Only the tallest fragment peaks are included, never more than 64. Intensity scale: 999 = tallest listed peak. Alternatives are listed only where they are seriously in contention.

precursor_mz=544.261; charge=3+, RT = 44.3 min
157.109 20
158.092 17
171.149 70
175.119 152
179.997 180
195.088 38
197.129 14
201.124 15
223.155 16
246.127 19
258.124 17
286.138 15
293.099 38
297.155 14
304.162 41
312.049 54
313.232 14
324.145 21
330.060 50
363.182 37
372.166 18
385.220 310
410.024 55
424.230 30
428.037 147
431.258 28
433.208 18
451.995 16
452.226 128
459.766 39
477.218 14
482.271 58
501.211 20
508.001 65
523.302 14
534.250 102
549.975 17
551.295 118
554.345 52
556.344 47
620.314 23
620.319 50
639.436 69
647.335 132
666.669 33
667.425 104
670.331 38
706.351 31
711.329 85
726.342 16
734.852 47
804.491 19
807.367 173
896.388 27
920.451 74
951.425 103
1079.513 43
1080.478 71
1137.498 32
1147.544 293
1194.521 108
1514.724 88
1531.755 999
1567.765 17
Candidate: HGSGIVC[+57.0215]LC[+57.0215]LTEER (0.98)
Elemental formula: C66H111N21O23S2 | Intensity explained: 26% | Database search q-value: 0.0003
Peak labels:
807.367 y6
175.119 y1
647.335 y5
452.226 b5
551.295 b6
534.250 y4
711.329 b7
920.451 y7
1080.478 y8
1079.513 b10-H2O
304.162 y2
195.088 b2
424.230 a5
157.109 y1-H2O
433.208 y3
158.092 y1-NH3
523.302 a6

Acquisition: Runs appear to be phosphoproteomic analyses (HAMMOC phosphopeptide enrichment) of Klebsiella pneumoniae and a magA-related sample. Digested with trypsin.